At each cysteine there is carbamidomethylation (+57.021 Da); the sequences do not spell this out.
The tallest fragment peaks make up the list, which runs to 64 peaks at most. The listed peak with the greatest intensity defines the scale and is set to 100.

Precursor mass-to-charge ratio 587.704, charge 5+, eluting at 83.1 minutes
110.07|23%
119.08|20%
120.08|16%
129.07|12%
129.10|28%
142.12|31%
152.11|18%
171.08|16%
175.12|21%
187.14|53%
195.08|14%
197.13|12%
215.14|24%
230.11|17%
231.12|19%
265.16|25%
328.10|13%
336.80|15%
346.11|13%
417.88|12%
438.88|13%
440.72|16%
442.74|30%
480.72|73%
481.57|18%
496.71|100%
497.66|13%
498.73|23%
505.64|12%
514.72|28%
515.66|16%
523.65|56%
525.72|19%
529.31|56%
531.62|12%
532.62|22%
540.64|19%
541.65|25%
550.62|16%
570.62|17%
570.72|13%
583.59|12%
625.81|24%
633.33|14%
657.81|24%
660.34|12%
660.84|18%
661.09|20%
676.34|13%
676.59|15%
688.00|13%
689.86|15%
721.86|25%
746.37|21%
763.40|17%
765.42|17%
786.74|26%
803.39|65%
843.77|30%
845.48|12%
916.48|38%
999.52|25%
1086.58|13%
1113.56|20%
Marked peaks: 175.12: y1 | 529.31: y4 | 265.16: y4++ | 746.37: y6 | 803.39: y7 | 916.48: y8 | 657.81: y11++ | 438.88: y11+++ | 721.86: y12++ | 481.57: y12+++ | 786.74: y20+++ | 215.14: b2 | 1113.56: y10-CH4SO | 625.81: y11-CH4SO++ | 689.86: y12-CH4SO++ | 197.13: b2-H2O | 187.14: a2 | 110.07: imm. H
Proposed peptide: LTQSM(ox)AIIRYIADKHNM(ox)LGGCPKER (90%)
Mods: oxidation on M5 and oxidation on M17
Formula: C124H208N38O38S3
Monoisotopic mass: 2933.4674 Da
Explained intensity: 34%
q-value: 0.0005
Organism: Schistosoma japonicum
Precursor neutral mass: 2933.484 Da

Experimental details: The sample was prepared from Homo sapiens. Conditions of this sample: strain: HEK293T; material: cells; genotype: HA-AKT1 overexpression; time: 48 h post transfection; extract: HA immunoprecipitation, AKT1 gel band. The sample was digested using trypsin. The measurements used Orbitrap Fusion Lumos as the mass spectrometer and HCD for fragmentation.